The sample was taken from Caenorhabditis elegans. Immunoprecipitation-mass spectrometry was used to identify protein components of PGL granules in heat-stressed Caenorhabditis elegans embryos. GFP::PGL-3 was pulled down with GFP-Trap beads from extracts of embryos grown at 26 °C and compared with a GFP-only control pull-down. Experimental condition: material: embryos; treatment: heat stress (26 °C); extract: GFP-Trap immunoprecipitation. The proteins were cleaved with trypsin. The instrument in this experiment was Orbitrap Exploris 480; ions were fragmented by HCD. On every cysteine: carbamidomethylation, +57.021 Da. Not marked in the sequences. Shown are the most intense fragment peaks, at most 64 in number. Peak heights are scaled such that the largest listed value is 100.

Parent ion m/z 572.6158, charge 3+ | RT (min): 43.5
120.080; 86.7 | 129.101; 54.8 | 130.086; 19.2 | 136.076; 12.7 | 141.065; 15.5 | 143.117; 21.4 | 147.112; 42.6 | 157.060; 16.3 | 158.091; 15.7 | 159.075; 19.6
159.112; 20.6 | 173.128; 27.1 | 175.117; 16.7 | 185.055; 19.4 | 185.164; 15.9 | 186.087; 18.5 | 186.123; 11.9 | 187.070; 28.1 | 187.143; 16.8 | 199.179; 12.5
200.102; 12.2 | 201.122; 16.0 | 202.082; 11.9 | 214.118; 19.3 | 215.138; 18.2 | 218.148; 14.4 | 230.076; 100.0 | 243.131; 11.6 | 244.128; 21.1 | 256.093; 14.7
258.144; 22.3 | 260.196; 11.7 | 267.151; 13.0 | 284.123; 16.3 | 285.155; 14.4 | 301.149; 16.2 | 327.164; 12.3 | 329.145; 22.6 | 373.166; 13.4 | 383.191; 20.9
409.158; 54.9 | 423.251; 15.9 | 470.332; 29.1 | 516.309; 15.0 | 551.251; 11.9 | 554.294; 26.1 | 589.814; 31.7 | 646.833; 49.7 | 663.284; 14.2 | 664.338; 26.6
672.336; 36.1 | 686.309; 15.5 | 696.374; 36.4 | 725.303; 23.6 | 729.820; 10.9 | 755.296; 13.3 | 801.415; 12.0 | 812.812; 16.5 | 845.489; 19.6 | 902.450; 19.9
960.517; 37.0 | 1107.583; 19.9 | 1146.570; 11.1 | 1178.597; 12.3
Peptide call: ADSVAQEITHIDFNR
Probability: 99%
Mods: none
Monoisotopic mass: 1714.8275 Da
Matched intensity: 24%
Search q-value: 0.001
Taxon: Caenorhabditis elegans
Neutral mass: 1714.826 Da
Interpreted peaks:
y(1)	175.12
y(4)	551.25
y(5)	664.34
y(6)	801.42
y(7)	902.45
y(11)^2	672.34
b(2)	187.07
b(4)	373.17
y(1)-NH3	158.09
b(3)-H2O	256.09
a(2)	159.08
internal SVA	258.14
internal AQE	329.15
immonium F	120.08